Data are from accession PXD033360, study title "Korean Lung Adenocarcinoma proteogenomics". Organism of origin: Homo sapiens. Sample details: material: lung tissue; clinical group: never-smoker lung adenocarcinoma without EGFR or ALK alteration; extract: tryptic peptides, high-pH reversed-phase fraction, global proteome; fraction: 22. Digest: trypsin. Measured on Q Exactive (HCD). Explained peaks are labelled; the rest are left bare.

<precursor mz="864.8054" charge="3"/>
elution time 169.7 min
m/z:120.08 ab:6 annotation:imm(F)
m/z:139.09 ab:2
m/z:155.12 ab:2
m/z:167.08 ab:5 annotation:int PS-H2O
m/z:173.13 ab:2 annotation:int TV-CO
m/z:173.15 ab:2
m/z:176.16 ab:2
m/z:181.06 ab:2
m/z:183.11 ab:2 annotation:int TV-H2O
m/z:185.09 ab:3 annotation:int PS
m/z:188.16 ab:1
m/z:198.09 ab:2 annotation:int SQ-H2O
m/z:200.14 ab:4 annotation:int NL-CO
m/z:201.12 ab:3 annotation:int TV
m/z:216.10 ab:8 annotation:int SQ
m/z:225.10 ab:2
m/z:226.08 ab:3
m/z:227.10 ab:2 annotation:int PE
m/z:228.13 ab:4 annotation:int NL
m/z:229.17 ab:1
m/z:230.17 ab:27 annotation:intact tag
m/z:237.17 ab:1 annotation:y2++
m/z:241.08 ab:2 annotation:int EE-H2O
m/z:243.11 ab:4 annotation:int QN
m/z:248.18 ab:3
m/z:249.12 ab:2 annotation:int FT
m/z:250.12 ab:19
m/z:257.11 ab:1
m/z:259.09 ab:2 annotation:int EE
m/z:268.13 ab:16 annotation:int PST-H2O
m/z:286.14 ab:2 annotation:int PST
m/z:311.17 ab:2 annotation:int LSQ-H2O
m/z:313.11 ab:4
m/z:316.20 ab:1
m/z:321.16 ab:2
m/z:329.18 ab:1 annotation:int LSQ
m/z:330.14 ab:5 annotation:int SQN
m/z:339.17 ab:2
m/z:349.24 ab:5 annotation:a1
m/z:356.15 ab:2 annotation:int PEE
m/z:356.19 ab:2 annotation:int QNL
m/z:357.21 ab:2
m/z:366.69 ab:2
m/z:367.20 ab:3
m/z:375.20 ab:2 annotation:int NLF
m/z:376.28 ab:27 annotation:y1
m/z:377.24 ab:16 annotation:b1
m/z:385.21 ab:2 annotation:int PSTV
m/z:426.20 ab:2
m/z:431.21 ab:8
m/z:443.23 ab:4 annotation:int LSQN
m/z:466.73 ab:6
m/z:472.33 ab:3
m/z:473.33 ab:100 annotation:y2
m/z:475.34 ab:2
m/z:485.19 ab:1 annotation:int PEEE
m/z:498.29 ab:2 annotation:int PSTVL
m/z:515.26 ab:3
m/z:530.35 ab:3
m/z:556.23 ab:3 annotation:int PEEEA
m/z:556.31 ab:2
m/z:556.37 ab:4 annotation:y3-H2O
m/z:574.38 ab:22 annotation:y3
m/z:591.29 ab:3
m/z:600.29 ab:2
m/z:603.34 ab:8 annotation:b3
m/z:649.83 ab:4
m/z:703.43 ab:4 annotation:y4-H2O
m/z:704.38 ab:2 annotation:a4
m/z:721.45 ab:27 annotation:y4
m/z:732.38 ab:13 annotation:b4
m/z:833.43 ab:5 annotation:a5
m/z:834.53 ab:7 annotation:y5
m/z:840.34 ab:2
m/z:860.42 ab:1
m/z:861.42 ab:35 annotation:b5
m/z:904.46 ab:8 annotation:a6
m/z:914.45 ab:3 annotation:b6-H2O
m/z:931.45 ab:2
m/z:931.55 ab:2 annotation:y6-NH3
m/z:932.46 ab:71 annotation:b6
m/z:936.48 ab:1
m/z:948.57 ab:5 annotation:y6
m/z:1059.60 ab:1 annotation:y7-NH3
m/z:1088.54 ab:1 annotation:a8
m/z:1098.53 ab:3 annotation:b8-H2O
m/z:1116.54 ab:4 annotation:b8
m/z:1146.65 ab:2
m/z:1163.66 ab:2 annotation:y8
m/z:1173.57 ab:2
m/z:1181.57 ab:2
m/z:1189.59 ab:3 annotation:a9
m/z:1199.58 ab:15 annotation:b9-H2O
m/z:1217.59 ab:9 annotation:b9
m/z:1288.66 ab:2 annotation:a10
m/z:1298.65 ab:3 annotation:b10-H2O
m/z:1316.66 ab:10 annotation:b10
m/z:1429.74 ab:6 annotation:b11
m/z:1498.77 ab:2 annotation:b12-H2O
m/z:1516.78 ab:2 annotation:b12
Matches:
* [TMT6plex]-FPEEEAPSTVLSQNLFTPK[TMT6plex]: 0.99
Elemental formula: C113[13C]8H188N24[15N]2O36
Mass error: +2.1 ppm
Share of listed intensity explained: 84%
Bonds covered: 16 of 18
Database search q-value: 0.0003
Source protein: Dolichyl-diphosphooligosaccharide--protein glycosyltransferase subunit 2 (RPN2, P04844)
Species: Homo sapiens
Observed mass: 2591.394 Da
Order taken from the database: P2-E3, P7-S8